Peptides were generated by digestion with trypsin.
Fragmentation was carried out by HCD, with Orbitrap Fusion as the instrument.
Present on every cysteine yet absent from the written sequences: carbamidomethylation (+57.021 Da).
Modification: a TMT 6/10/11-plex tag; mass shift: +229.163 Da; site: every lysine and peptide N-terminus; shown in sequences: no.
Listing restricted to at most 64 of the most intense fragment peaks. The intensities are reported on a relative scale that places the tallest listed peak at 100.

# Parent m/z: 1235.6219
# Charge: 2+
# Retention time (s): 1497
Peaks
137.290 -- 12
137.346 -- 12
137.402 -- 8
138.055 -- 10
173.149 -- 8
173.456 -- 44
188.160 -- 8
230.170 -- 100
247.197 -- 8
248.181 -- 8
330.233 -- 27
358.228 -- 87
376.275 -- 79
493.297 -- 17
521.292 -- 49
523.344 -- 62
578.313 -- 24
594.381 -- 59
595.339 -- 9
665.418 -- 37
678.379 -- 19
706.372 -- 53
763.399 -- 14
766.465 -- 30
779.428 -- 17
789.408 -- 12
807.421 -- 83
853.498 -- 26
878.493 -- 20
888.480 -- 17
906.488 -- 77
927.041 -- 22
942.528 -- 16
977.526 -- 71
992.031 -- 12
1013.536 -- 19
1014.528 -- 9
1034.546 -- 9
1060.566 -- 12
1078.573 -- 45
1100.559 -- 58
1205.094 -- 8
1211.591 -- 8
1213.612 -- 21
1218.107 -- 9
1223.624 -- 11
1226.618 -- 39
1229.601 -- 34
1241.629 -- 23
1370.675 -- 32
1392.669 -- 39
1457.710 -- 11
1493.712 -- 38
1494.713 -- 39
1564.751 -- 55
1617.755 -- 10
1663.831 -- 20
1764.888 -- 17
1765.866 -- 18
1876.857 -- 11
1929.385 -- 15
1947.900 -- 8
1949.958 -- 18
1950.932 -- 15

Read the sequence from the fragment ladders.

Since the precursor at m/z 1235.6219 has charge 2+, its neutral mass is 2469.229 Da.

In the y series, reading runs from the C-terminus and begins at water plus a proton (19.018):
y1 376.275: +357.257 = K(+229.16)
y2 523.344: +147.069 = F
y3 594.381: +71.037 = A
y4 665.418: +71.037 = A
y5 766.465: +101.047 = T
y6 853.498: +87.033 = S
y7 1013.536: +160.038 = C(+57.02)
y8 1100.559: +87.023 = S
y9 1229.601: +129.042 = E
y10 1392.669: +163.068 = Y
y11 1493.712: +101.043 = T
y12 1564.751: +71.039 = A
y13 1663.831: +99.080 = V
y? 1949.958: +286.127 = a gap (residues unknown)
From the end of the y ladder to the whole peptide (MH+): 520.28 = possibly Q + Y, after taking off the terminal +229.16

With a proton (1.007) as the starting point, the b ladder from the N-terminus reads:
b1 358.228: +357.221 = Q with the terminal +229.16
b2 521.292: +163.064 = Y
b3 578.313: +57.021 = G
b4 706.372: +128.059 = Q
b5 807.421: +101.049 = T
b6 906.488: +99.067 = V
b7 977.526: +71.038 = A
b8 1078.573: +101.047 = T
b9 1241.629: +163.056 = Y
b10 1370.675: +129.046 = E
b11 1457.710: +87.035 = S
b12 1617.755: +160.045 = C(+57.02)
b? 1876.857: +259.102 = possibly C(+57.02) + V, or M + Q
b? 1947.900: +71.043 = A
Going from the last b ion to the whole peptide (MH+ minus water): 504.33 = possibly F + K(+229.16)

The peptide in the match is QYGQTVATYESCSTAAFK, at 2469.225 Da by calculation.

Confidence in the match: high, 99%
What each peak is: cleaved tag 230.170; b1 358.228; b5 807.421; y1 376.275; b6 906.488; b7 977.526; y2 523.344; y3 594.381; y8 1100.559; y12 1564.751; b4 706.372; b2 521.292; b8 1078.573; y11+i 1494.713; y10 1392.669; parent-H2O(2+) 1226.618; y11 1493.712; y4 665.418; y9 1229.601; b10 1370.675; y5 766.465; a1 330.233; y6 853.498; b3 578.313; b9 1241.629; y13 1663.831; a6 878.493; y7 1013.536; a4 678.379; y16 1949.958; a5 779.428; a2 493.297; b6-H2O 888.480; b5-H2O 789.408; b8-H2O 1060.566; b15 1876.857; b11 1457.710; b9-H2O 1223.624; b12 1617.755; y9-H2O 1211.591; b16 1947.900